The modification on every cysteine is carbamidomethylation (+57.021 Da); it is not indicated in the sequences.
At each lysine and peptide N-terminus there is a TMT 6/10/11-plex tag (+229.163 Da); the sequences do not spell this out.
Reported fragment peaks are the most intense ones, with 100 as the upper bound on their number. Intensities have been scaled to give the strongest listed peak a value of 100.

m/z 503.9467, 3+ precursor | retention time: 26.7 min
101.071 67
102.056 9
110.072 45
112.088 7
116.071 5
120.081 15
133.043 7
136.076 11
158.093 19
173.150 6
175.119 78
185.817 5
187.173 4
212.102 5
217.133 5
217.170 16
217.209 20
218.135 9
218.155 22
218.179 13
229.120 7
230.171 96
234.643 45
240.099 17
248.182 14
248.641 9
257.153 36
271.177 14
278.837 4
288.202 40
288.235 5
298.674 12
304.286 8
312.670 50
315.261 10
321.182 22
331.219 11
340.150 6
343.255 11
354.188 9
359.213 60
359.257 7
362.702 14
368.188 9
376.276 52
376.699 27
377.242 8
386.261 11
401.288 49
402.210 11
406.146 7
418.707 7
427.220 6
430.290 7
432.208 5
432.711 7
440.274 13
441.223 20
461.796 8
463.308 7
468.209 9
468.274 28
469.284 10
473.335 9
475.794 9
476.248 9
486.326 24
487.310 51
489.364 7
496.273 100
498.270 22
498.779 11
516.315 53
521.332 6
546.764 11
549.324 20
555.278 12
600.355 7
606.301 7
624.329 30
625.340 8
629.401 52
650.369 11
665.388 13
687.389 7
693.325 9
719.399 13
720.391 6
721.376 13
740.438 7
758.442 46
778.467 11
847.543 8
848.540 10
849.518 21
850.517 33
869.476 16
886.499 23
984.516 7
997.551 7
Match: EHQQELDILR (very high, 99%)
Mods: only the fixed ones
Chemical formula: C62[13C]4H109N18[15N]O21
Theoretical neutral mass: 1508.8150 Da
Backbone bonds with an ion: 9 of 9
From protein: Golgin subfamily A member 4 (Golga4, Q5U4E6)
Residues whose order the peaks leave open: none
Ions assigned: imm Q at 101.07; imm E at 102.06; imm H at 110.07; imm R-NH3 at 112.09; y1-NH3 at 158.09; y1 at 175.12; int. LD at 229.12; intact tag at 230.17; b2²⁺ at 248.64; y2-NH3 at 271.18; y2 at 288.20; b3²⁺ at 312.67; a1 at 331.22; b1 at 359.21; b4-NH3²⁺ at 368.19; b4²⁺ at 376.70; y3 at 401.29; b5-H2O²⁺ at 432.21; b5-NH3²⁺ at 432.71; b5²⁺ at 441.22; a2 at 468.27; b2 at 496.27; parent-NH3³⁺ at 498.27; y8-H2O²⁺ at 498.78; y4 at 516.32; b7-NH3²⁺ at 546.76; b7²⁺ at 555.28; b3 at 624.33; y5 at 629.40; y6-H2O at 740.44; y6 at 758.44; y7-NH3 at 869.48; y7 at 886.50

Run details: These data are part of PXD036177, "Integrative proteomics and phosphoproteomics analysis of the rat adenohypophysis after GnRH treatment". Origin (species): Rattus norvegicus. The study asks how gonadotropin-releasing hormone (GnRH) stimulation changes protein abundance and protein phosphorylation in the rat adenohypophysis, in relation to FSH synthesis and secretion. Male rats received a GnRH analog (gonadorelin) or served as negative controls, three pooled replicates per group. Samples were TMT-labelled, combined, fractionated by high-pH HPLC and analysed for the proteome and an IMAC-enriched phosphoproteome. Conditions of this sample: material: adenohypophysis; multiplexed conditions: negative control and GnRH (gonadorelin) treated. The sample was digested using trypsin. These are HCD spectra acquired on Q Exactive HF.